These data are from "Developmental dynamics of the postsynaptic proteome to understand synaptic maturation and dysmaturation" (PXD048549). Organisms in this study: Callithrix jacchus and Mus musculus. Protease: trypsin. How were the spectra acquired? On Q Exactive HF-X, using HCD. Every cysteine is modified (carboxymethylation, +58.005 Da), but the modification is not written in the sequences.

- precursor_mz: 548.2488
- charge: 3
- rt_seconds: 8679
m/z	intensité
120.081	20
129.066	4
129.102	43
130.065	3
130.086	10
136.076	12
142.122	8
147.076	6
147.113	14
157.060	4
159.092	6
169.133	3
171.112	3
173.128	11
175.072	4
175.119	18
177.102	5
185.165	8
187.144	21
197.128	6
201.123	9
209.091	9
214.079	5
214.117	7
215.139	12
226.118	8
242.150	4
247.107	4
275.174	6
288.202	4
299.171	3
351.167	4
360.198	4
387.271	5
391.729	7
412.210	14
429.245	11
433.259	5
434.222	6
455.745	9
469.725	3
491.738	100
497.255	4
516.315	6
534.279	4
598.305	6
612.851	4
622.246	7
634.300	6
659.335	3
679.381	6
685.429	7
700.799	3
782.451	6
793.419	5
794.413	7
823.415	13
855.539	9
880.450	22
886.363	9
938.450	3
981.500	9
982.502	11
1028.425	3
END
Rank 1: NKWWYDKGECGAK
Probability correct: 0.90
Modified residues: only the fixed ones
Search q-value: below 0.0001
Order not shown by the fragments: N1-K2, Y5-K7, G8-C10, G11-A12
Explained peaks:
147.113: y(1) +K
275.174: y(3) +GA
622.246: y(6) +GEC
1028.425: y(9) +YDK
700.799: y(11)++ +WW
129.102: y(1)-H2O
130.086: y(1)-NH3
201.123: y(2)-NH3
226.118: b(2)-NH3
136.076: imm(Y)
159.092: imm(W)